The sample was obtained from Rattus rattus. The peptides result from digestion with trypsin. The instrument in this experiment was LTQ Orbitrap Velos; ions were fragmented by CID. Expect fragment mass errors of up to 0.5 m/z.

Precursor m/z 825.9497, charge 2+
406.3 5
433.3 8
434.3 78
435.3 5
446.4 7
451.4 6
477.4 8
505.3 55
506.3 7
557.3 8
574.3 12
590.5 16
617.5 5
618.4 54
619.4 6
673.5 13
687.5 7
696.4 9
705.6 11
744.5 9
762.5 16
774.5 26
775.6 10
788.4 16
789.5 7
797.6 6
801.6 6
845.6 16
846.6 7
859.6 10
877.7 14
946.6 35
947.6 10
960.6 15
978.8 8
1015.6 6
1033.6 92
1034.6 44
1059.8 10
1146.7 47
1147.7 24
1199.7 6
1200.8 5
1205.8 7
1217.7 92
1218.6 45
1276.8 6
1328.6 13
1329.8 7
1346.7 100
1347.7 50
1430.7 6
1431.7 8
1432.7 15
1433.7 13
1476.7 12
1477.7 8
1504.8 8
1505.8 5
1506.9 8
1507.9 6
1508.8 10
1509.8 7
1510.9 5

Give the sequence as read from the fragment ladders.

Converting the precursor at m/z 825.9497 (2+) to neutral mass gives 1649.885 Da.

y series, C-terminal end first, starting from the mass of water plus a proton (19.018):
y ion 446.4: +427.4 = a stretch that the mass alone does not identify
y ion 574.3: +127.9 = Q
y ion 673.5: +99.2 = V
y ion 774.5: +101.0 = T
y ion 845.6: +71.1 = A
y ion 946.6: +101.0 = T
y ion 1033.6: +87.0 = S
y ion 1146.7: +113.1 = L/I
y ion 1217.7: +71.0 = A
Intact peptide (MH+) less the final y ion: 433.2 = E with the terminal +304.21

We read the b series from the N-terminus, starting from a proton (1.007):
b1 434.3: +433.3 = E with the terminal +304.21
b2 505.3: +71.0 = A
b3 618.4: +113.1 = L/I
b4 705.6: +87.2 = S
b6 877.7: +172.1 = a gap that fits A + T, or D + G (order open)
b7 978.8: +101.1 = T
b9 1205.8: +227.0 = a gap that fits A + R, or L/I + N, or Q + V (order open)
b10 1276.8: +71.0 = A
b12 1476.7: +199.9 = a gap that fits A + E, or L/I + S, or T + V (order open)
Whole peptide (MH+, less water) minus the last b ion: 156.2 = R

Reading, N- to C-terminus: (+304.21)-EALSTATVQA[gap 199.9]R (unresolved stretches are given as masses). Mass does not tell L from I, so L stands for either.

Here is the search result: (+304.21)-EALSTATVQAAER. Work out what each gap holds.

Gap 199.9 -> AE (200.080)
Calculated mass 1649.889 Da; observed 1649.885 Da.

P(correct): 99%
Matched peaks: a1 (406.3); b1 (434.3); b1 isotope (435.3); y4 (446.4); a2 (477.4); b2 (505.3); b2 isotope (506.3); y5-NH3 (557.3); y5 (574.3); a3 (590.5); b3 (618.4); b3 isotope (619.4); y6 (673.5); b4-H2O (687.5); b4 (705.6); y7 (774.5); y7 isotope (775.6); b5-H2O (788.4); y8 (845.6); y8 isotope (846.6); b6-H2O (859.6); b6 (877.7); y9 (946.6); y9 isotope (947.6); b7-H2O (960.6); b7 (978.8); y10-H2O (1015.6); y10 (1033.6); y10 isotope (1034.6); y11 (1146.7); y11 isotope (1147.7); y12-H2O (1199.7); b9 (1205.8); y12 (1217.7); y12 isotope (1218.6); b10 (1276.8); b12 (1476.7); b12 isotope (1477.7)